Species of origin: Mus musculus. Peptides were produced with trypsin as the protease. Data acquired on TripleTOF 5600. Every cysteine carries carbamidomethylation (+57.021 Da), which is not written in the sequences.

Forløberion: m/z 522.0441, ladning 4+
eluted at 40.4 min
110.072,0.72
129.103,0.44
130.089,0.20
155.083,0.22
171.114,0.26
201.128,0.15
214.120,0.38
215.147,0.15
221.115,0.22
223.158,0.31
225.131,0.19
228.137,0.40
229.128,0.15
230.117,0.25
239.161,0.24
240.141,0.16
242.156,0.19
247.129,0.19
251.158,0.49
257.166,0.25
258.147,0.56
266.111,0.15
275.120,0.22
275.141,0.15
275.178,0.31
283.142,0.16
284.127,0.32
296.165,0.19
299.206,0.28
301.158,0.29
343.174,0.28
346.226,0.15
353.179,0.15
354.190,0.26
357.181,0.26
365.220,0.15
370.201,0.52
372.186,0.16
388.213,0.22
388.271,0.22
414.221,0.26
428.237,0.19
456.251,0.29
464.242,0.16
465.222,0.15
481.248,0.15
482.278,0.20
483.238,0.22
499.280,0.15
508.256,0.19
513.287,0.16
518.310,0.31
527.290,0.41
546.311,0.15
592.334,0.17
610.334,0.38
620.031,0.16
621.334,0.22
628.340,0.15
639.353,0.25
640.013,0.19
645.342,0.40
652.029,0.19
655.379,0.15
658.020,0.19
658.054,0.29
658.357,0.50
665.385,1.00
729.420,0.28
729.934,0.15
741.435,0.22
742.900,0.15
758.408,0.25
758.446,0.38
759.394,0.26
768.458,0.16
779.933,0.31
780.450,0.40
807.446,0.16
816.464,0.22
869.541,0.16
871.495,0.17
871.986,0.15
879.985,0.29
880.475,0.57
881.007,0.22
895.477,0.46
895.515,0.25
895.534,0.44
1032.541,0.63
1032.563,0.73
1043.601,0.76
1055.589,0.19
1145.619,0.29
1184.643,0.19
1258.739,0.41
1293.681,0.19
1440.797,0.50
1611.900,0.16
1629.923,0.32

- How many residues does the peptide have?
  19 residues in total.

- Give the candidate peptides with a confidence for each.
  * LGGVEATQALIHHLQELQK [secure, 99%]

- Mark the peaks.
  H immonium (110.072), y1-H2O (129.103), y1-NH3 (130.089), b2 (171.114), internal GGV (214.120), b3 (228.137), y2-NH3 (258.147), y2 (275.178), internal GVEA (357.181), internal IHH (388.213), b5 (456.251), y4-H2O (499.280), internal HLQE (508.256), b6 (527.290), b7-H2O (610.334), b7 (628.340), y18^3 (658.020), y11^2 (665.385), y12^2 (729.420), y6 (758.446), y13^2 (779.933), y15^2 (879.985), y7 (895.515), y8 (1032.563), y10 (1258.739), b14 (1440.797), y14-H2O (1611.900), y14 (1629.923)

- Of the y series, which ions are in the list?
  y2, y6, y7, y8, y10, y11, y12, y13, y14, y15 and y18.

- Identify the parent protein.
  Apolipoprotein F (Apof, Q91V80), residues 104 to 122.

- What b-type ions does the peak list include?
  b2, b3, b5, b6, b7 and b14.